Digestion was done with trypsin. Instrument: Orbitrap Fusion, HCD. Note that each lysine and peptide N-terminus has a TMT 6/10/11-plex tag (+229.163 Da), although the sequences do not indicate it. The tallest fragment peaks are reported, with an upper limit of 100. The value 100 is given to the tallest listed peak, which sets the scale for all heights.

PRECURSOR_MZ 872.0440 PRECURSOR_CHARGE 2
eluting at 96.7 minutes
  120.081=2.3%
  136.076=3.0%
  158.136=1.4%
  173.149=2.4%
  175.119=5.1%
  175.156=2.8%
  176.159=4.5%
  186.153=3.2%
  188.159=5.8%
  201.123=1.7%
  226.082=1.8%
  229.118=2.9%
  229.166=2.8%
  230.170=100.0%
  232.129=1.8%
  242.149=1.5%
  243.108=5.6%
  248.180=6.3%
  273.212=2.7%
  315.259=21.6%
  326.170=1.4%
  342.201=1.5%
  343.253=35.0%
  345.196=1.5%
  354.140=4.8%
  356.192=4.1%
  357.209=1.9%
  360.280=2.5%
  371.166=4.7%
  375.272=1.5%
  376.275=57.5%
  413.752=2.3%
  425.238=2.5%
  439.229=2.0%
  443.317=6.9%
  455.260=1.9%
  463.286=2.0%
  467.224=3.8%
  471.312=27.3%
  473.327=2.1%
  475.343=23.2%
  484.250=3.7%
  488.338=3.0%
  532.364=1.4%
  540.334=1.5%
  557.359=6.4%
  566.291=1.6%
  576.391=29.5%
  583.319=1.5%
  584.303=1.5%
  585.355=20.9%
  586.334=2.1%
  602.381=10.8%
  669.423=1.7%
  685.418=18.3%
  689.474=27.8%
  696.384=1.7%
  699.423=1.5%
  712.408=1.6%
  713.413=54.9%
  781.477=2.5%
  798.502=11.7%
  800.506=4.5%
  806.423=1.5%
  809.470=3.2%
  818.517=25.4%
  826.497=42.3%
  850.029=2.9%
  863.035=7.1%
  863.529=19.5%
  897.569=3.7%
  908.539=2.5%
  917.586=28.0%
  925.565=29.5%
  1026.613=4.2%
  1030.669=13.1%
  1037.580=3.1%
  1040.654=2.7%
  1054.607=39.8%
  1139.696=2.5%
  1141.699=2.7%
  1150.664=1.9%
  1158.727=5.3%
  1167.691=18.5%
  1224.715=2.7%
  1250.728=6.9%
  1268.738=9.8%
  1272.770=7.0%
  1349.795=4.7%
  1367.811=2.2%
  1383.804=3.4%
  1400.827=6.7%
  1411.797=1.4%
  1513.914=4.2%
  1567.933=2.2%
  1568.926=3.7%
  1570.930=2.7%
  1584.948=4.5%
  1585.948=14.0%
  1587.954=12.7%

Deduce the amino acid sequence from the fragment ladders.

Converting the precursor at m/z 872.0440 (2+) to neutral mass gives 1742.073 Da.

Take water plus a proton (19.018) as the start and read the y series from the C-terminus:
y1 376.275: +357.257 = K(+229.16)
y2 475.343: +99.068 = V
y3 576.391: +101.048 = T
y4 689.474: +113.083 = L/I
y5 818.517: +129.043 = E
y6 917.586: +99.069 = V
y7 1030.669: +113.083 = L/I
y8 1158.727: +128.058 = Q
y9 1272.770: +114.043 = N
y10 1400.827: +128.057 = Q
What is left from the last y ion to MH+: 342.25 = L/I with the terminal +229.16

In the b series, reading runs from the N-terminus and begins at a proton (1.007):
b1 343.253: +342.246 = L/I with the terminal +229.16
b2 471.312: +128.059 = Q
b3 585.355: +114.043 = N
b4 713.413: +128.058 = Q
b5 826.497: +113.084 = L/I
b6 925.565: +99.068 = V
b7 1054.607: +129.042 = E
b8 1167.691: +113.084 = L/I
b9 1268.738: +101.047 = T
b10 1367.811: +99.073 = V
How far from the last b ion to MH+ minus water? 357.26 = K(+229.16)

The peptide comes out as LQNQIVELTVK, calculated mass 1742.071 Da. Caveat: nothing in these steps tells L from I.

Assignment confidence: 0.99
Annotated peaks: 201.12 = internal-TV, 229.12 = internal-VE, 230.17 = tag ion, 242.15 = internal-QI, 243.11 = internal-QN, 315.26 = a1, 342.20 = internal-IVE, 343.25 = b1, 356.19 = internal-NQI, 371.17 = internal-QNQ, 376.28 = y1, 443.32 = a2, 455.26 = internal-NQIV, 471.31 = b2, 475.34 = y2, 484.25 = internal-QNQI, 557.36 = a3, 576.39 = y3, 585.36 = b3, 685.42 = a4, 689.47 = y4, 696.38 = b4-NH3, 713.41 = b4, 798.50 = a5, 800.51 = y5-H2O, 809.47 = b5-NH3, 818.52 = y5, 826.50 = b5, 863.04 = p-H2O++, 863.53 = p-NH3++, 897.57 = a6, 908.54 = b6-NH3, 917.59 = y6, 925.57 = b6, 1026.61 = a7, 1030.67 = y7, 1037.58 = b7-NH3, 1054.61 = b7, 1139.70 = a8, 1141.70 = y8-NH3, 1150.66 = b8-NH3, 1158.73 = y8, 1167.69 = b8, 1250.73 = b9-H2O, 1268.74 = b9, 1272.77 = y9, 1349.80 = b10-H2O, 1367.81 = b10, 1383.80 = y10-NH3, 1400.83 = y10